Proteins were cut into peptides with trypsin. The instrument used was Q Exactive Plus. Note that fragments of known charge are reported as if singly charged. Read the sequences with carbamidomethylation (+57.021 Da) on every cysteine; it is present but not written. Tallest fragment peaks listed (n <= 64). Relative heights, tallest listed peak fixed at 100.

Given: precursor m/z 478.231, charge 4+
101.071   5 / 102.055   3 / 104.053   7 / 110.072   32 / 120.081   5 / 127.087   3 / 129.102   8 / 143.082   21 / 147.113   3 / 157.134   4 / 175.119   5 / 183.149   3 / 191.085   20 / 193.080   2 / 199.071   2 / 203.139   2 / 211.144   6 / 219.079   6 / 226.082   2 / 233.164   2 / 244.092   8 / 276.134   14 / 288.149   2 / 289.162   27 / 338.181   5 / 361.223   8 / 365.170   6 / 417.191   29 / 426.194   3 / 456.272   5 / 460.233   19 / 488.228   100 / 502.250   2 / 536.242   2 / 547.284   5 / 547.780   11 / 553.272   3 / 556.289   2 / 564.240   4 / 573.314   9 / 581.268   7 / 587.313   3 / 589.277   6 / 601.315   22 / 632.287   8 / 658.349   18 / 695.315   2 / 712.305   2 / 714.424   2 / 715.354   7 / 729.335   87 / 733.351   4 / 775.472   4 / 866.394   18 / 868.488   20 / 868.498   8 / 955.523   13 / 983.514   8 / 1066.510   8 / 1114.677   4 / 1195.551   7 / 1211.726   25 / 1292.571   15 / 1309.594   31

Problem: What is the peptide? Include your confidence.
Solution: RMEAINESLHPPMDNR [99%]

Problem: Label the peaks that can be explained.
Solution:
E immonium	102.055
M immonium	104.053
H immonium	110.072
y1	175.119
int(NE-H2O)	226.082
int(NE)	244.092
b2	288.149
y2	289.162
int(SLH)	338.181
y6 2+	365.170
b3	417.191
a4	460.233
b4	488.228
a5	573.314
y10-H2O 2+	589.277
b5	601.315
y5	632.287
y6-NH3	712.305
b6	715.354
y6	729.335
y7	866.394
y9	1066.510
y10	1195.551
y11-NH3	1292.571
y11	1309.594